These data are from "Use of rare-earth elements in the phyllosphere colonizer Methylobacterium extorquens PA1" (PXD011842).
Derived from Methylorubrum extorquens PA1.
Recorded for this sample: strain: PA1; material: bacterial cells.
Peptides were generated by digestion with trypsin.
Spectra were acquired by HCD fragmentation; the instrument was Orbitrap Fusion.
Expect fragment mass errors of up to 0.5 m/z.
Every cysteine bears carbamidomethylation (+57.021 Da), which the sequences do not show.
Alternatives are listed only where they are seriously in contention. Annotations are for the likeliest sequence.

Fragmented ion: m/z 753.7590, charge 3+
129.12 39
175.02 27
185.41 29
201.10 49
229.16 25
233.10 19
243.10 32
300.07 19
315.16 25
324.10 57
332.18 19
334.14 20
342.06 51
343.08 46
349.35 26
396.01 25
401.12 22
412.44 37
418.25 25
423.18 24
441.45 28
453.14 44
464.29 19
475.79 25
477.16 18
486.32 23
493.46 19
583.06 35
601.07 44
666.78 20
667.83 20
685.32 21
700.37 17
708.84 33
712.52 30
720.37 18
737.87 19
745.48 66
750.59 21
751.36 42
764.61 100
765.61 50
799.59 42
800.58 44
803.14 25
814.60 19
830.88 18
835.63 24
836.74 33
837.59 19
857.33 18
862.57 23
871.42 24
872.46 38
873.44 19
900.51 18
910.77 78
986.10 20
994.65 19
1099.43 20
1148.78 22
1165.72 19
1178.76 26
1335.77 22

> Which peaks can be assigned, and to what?
175.02 y1; 401.12 y3; 334.14 y5(2+); 764.61 y6; 835.63 y7; 418.25 y7(2+); 583.06 y10(2+); 229.16 b2; 342.06 b3; 441.45 b4; 201.10 a2; 765.61 y6 M+1

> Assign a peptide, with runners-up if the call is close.
- EVLVIELEGLESLAPHEILR	very high

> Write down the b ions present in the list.
b2, b3 and b4.

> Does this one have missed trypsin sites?
Missed cleavages: none.

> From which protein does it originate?
Urease accessory protein UreE (ureE, B7KRX9), residues 84 to 103.

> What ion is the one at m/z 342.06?
m/z 342.06 corresponds to b3, i.e. the first 3 residues (EVL), charge 1+.